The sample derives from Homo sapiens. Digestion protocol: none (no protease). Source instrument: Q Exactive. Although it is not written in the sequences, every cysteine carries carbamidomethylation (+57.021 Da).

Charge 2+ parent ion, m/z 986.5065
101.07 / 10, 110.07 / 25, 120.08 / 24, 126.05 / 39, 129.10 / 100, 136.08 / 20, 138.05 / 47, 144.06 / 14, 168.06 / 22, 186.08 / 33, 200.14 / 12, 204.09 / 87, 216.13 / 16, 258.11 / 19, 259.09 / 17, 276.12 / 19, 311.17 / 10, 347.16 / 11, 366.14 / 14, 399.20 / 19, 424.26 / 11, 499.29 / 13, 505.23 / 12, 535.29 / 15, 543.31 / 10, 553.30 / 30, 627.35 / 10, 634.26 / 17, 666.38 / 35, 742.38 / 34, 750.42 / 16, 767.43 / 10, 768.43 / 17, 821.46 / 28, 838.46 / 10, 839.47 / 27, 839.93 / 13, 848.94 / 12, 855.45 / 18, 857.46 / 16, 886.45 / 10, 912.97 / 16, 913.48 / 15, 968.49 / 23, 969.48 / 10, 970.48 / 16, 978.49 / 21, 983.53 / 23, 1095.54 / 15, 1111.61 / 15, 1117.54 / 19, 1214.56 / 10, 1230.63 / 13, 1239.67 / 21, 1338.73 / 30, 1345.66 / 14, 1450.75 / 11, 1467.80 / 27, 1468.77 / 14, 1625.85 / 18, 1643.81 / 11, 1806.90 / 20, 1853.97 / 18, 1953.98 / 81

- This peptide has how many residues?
  The peptide is 18 residues long.

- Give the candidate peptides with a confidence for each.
  (+42.01)-ASKGLQDLKQQVEGTAQE, 0.99

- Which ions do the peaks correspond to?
  b7+ at 742.38, b12+ at 1338.73, b13+ at 1467.80, b11+ at 1239.67, b17-H2O+ at 1806.90, y2-H2O+ at 258.11, y2+ at 276.12, y10+ at 1117.54, b15+ at 1625.85, b8+ at 855.45, y2-NH3+ at 259.09, y6+ at 634.26, b17++ at 912.97, b10+ at 1111.61, y12+ at 1345.66, b5+ at 499.29, b16-H2O++ at 839.93, y11+ at 1230.63, b16++ at 848.94, y5+ at 505.23, b13-NH3+ at 1450.75, y3+ at 347.16, y15+ at 1643.81, y16++ at 886.45, immonium Q at 101.07, b6+ at 627.35, b3-H2O+ at 311.17

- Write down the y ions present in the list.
  y2, y3, y5, y6, y10, y11, y12, y15 and y16.